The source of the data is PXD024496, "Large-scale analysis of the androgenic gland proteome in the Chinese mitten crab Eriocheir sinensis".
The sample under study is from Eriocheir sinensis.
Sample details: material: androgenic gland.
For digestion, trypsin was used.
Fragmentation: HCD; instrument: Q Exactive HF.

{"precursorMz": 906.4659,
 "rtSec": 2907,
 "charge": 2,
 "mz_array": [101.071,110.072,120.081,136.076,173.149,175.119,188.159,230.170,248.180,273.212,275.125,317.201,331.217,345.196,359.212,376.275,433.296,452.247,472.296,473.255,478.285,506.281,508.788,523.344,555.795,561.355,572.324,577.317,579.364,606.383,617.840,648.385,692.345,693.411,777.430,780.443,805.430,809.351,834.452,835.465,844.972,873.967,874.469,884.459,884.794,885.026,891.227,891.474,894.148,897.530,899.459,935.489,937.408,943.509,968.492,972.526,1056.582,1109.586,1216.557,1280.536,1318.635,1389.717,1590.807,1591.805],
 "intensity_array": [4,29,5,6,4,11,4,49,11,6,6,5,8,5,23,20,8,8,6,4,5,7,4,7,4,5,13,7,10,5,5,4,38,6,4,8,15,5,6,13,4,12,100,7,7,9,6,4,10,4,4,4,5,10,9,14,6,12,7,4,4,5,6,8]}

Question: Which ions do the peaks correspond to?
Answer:
* 120.081 = immonium F
* 136.076 = immonium Y
* 230.170 = tag ion
* 331.217 = a1
* 359.212 = b1
* 376.275 = y1
* 478.285 = a2
* 506.281 = b2
* 523.344 = y2
* 577.317 = b3
* 606.383 = y3-CH4SO
* 692.345 = b4
* 693.411 = y4-CH4SO
* 777.430 = a5
* 780.443 = y5-CH4SO
* 805.430 = b5
* 874.469 = precursor-CH4SO++
* 943.509 = y6-CH4SO
* 968.492 = b6
* 1389.717 = y10-CH4SO

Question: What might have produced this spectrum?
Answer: (tmt)-EFADIYSSM(ox)FK(tmt) - 99%

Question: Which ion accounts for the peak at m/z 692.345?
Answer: It is b4 at m/z 692.345: the first 4 residues (EFAD), charge 1+.

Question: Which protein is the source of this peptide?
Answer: Elongation factor 2 (EF2, I0CF14), residues 230 to 240.

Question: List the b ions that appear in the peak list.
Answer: b1, b2, b3, b4, b5 and b6.